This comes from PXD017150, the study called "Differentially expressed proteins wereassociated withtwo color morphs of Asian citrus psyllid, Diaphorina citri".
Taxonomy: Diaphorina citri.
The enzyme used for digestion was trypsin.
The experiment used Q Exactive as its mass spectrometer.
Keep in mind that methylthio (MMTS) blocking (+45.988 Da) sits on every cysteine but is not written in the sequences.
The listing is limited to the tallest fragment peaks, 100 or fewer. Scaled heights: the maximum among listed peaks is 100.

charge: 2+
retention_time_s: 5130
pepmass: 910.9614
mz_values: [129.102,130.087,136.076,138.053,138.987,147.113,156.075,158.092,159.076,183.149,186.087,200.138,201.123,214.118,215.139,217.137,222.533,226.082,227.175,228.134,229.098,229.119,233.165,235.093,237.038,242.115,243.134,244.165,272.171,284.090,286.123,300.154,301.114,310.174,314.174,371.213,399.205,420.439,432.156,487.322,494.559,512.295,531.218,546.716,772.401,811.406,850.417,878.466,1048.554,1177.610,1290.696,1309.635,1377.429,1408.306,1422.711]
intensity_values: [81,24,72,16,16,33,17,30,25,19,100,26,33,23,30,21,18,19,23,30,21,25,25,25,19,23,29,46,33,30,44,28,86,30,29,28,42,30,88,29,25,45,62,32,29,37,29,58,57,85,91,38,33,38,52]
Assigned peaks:
y1 147.11
y4 487.32
y7 878.47
y10 1177.61
y11 1290.70
b2 186.09
b3 301.11
b4 432.16
b5 531.22
y1-H2O 129.10
y1-NH3 130.09
b3-NH3 284.09
a2 158.09
EAV internal 300.15
IEA internal 314.17
Top candidate: NADMVIEAVFEDINIK (0.99)
Modified residues: none
Elemental formula: C80H129N19O27S
Precursor error: +3.1 ppm
Matched intensity: 41%
Cleavages seen: 8 of 15